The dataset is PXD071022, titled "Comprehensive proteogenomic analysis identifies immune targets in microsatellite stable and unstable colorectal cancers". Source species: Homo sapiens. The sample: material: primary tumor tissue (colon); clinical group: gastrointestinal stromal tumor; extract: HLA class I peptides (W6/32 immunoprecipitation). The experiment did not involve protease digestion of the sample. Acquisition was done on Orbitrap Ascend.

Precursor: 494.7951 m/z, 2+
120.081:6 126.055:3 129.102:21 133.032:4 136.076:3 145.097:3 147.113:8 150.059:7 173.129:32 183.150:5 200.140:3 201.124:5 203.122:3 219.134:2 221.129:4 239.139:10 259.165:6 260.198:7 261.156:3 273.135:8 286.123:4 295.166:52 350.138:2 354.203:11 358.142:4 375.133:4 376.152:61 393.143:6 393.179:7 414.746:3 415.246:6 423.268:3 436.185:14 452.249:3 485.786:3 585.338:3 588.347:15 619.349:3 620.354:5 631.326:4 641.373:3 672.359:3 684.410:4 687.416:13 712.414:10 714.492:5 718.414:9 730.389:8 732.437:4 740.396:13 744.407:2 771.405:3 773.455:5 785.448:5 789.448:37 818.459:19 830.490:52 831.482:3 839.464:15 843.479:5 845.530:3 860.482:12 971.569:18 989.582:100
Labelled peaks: 147.113 [y1], 261.156 [y2], 718.414 [y7], 789.448 [y8], 860.482 [y9], 200.140 [b2], 129.102 [y1-18], 485.786 [precursor-18^2+]
Putative peptide: KAAGSSLLNK (strong)
Mass error: +4.4 ppm | Matched intensity: 14% | Bond coverage: 5 of 9 | From protein: O-phosphoseryl-tRNA(Sec) selenium transferase (SEPSECS, Q9HD40) | Stretches of unproven order: G4-L8